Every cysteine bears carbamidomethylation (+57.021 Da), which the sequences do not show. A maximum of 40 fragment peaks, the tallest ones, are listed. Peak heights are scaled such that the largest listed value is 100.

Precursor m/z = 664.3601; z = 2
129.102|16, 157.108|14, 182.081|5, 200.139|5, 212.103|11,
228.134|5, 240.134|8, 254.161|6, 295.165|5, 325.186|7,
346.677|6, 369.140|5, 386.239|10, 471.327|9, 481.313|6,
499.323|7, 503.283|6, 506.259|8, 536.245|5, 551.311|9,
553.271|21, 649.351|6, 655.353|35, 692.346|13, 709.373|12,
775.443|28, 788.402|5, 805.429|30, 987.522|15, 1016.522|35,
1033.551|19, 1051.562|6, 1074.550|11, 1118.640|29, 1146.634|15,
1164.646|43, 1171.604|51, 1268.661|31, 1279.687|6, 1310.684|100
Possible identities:
  RPSPDRLPNIY, firm, 99%
Modifications: none | Molecular formula: C59H94N18O17 | Precursor mass error: +0.9 ppm | Intensity explained: 57% | Cleavages seen: 8 of 10 | From protein: Mitochondrial prohibitin complex protein 1 (phb-1, Q9BKU4) | Taxon: Caenorhabditis elegans
Peak assignments: 182.081 = y(1), 200.139 = internal NI-28, 212.103 = internal PN, 228.134 = internal NI, 254.161 = b(2), 295.165 = y(2), 325.186 = internal LPN, 346.677 = b(6)-17^2, 506.259 = y(4), 536.245 = b(5)-17, 553.271 = b(5), 655.353 = precursor-18^2, 692.346 = b(6)-17, 709.373 = b(6), 775.443 = y(6), 805.429 = b(7)-17, 987.522 = y(8), 1016.522 = b(9)-17, 1033.551 = b(9), 1074.550 = y(9), 1118.640 = a(10), 1146.634 = b(10), 1171.604 = y(10)

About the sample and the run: The sample is from Caenorhabditis elegans. Experimental condition: strain: syp-4::ha(ie29); gfp::cosa-1(meIs8); genotype: HA-tagged SYP-4, GFP-tagged COSA-1; material: meiotic nuclei from germline; time: young adult (48 hours after L1); medium: peptone-enriched nematode growth medium with E. coli OP50; treatment: bait: anti-HA antibody (SYP-4::HA); extract: anti-HA immunoprecipitation, in-gel digestion. Proteins were cut into peptides with chymotrypsin.